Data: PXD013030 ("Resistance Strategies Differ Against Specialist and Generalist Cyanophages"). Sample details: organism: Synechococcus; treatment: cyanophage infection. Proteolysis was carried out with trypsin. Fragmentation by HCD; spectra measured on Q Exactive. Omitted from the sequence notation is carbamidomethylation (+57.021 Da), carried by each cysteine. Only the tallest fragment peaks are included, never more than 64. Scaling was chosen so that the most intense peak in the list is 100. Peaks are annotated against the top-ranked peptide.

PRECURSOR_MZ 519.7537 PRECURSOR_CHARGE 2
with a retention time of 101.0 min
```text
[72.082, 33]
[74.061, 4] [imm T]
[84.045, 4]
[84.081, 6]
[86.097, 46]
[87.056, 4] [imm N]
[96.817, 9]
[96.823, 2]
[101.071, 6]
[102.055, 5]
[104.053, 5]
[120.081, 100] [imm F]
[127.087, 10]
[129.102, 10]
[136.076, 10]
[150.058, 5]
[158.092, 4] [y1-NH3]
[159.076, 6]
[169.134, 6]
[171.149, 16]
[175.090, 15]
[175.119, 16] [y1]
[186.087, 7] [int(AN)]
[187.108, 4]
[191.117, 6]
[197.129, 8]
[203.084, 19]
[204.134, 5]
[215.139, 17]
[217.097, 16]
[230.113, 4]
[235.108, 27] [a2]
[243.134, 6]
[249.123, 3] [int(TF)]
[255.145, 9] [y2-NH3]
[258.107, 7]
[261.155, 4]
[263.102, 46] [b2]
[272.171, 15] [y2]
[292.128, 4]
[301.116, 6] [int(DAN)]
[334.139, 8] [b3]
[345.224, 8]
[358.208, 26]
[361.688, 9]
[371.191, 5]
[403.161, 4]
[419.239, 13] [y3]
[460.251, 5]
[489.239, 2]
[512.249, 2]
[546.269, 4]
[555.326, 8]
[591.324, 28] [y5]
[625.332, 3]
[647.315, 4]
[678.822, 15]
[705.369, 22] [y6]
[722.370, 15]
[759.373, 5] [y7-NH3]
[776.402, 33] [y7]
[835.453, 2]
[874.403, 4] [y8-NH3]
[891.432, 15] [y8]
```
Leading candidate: FDANATFPR
Probability: 99%
Also possible: none found
Formula: C47H67N13O14
Calculated mass: 1037.4930 Da
Error: -0.2 ppm
Intensity explained: 48%
Cleavages seen: 7 of 8
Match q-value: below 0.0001
Measured neutral mass: 1037.493 Da